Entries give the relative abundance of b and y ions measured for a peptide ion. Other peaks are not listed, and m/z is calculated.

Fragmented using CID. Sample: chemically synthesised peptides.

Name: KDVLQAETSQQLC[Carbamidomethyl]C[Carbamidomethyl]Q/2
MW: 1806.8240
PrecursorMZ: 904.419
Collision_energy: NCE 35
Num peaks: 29
307.107 204 y2+
343.198 72 b3+
443.237 17 b8++
456.282 183 b4+
467.138 537 y3+
580.222 253 y4+
584.340 351 b5+
655.377 384 b6+
671.354 40 b12++
708.280 342 y5+
751.369 58 b13++
784.420 880 b7+
831.385 646 b14++
836.339 245 y6+
885.468 583 b8+
923.371 310 y7+
972.500 323 b9+
1024.419 689 y8+
1100.558 475 b10+
1153.461 359 y9+
1224.498 652 y10+
1228.617 570 b11+
1341.701 999 b12+
1352.557 297 y11+
1465.641 164 y12+
1501.732 513 b13+
1564.709 22 y13+
1661.762 47 b14+
1679.736 4 y14+

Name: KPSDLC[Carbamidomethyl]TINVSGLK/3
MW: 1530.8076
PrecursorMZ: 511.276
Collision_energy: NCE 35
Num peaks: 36
147.113 18 y1+
157.097 7 b3++
159.113 1 y3++
214.611 4 b4++
226.155 14 b2+
252.163 4 y5++
260.197 21 y2+
271.153 23 b5++
309.184 42 y6++
313.187 4 b3+
317.218 54 y3+
365.727 77 y7++
401.692 101 b7++
404.250 157 y4+
416.250 129 y8++
428.214 16 b4+
458.234 288 b8++
496.266 134 y9++
503.319 111 y5+
515.255 2 b9++
541.298 76 b5+
552.808 19 y10++
564.790 58 b10++
608.306 47 b11++
610.321 26 y11++
617.362 999 y6+
636.816 14 b12++
653.837 13 y12++
693.358 94 b13++
701.329 76 b6+
702.364 53 y13++
730.446 140 y7+
802.376 120 b7+
831.493 113 y8+
915.460 26 b8+
1029.503 5 b9+

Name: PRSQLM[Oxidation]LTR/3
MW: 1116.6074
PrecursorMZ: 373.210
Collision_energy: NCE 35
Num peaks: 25
127.584 1 b2++
171.100 23 b3++
175.119 52 y1+
195.129 24 y3++
235.130 109 b4++
254.161 78 b2+
268.647 212 y4++
276.167 254 y2+
291.672 266 b5++
325.189 308 y5++
341.193 37 b3+
365.189 611 b6++
389.218 999 y6++
389.251 999 y3+
421.731 74 b7++
432.734 57 y7++
469.252 445 b4+
472.255 98 b8++
510.785 74 y8++
536.286 583 y4+
582.336 207 b5+
649.370 53 y5+
729.371 38 b6+
777.429 1 y6+
842.455 1 b7+

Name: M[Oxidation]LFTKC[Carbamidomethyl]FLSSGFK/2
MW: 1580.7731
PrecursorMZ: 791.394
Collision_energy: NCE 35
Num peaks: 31
261.127 89 b2+
294.181 65 y2+
351.203 154 y3+
393.213 18 y7++
399.188 71 b6++
408.195 276 b3+
438.235 167 y4+
473.229 73 y8++
509.243 130 b4+
525.267 416 y5+
529.264 65 b8++
537.276 113 y9++
587.800 73 y10++
616.296 57 b10++
637.338 158 b5+
638.351 270 y6+
644.807 127 b11++
661.334 834 y11++
717.876 261 y12++
718.341 165 b12++
785.419 228 y7+
797.368 18 b6+
944.437 112 b7+
945.450 999 y8+
1057.521 191 b8+
1073.545 447 y9+
1174.593 496 y10+
1288.606 34 b11+
1321.661 387 y11+
1434.745 103 y12+
1435.675 43 b12+

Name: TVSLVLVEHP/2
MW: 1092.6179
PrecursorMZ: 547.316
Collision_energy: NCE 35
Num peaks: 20
201.123 193 b2+
253.130 67 y2+
288.155 38 b3+
347.200 3 y6++
382.172 136 y3+
401.239 49 b4+
403.742 2 y7++
447.258 32 y8++
481.241 537 y4+
489.785 245 b9++
500.308 165 b5+
594.325 451 y5+
613.392 229 b6+
693.393 250 y6+
712.460 78 b7+
806.477 71 y7+
841.503 68 b8+
893.509 999 y8+
978.562 630 b9+
992.578 2 y9+